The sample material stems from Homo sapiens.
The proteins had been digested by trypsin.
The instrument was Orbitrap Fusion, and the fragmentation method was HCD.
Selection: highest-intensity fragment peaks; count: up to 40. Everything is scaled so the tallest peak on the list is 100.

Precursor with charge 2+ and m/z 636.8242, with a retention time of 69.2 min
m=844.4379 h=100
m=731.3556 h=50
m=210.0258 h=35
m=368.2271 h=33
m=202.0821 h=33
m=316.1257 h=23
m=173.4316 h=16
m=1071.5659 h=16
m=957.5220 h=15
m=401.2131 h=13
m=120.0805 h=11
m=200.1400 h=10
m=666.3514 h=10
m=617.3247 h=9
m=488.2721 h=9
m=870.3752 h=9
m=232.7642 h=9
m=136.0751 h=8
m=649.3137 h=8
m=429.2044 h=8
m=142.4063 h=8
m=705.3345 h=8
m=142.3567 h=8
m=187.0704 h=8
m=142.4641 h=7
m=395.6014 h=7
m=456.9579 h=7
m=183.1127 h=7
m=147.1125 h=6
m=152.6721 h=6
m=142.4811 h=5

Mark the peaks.
b2: 202.0821
b3: 316.1257
a4: 401.2131
b4: 429.2044
y4: 488.2721
y6: 731.3556
y7: 844.4379
y8: 957.5220
y9: 1071.5659

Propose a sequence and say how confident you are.
SNNIINETTTR[+10.0083]
How sure: near certain
Competing matches: none found

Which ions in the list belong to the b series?
b2, b3 and b4.

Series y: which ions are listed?
y4, y6, y7, y8 and y9.

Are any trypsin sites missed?
Zero missed sites.

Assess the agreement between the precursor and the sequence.
m/z calculated: 636.8245. Resulting error: -0.5 ppm.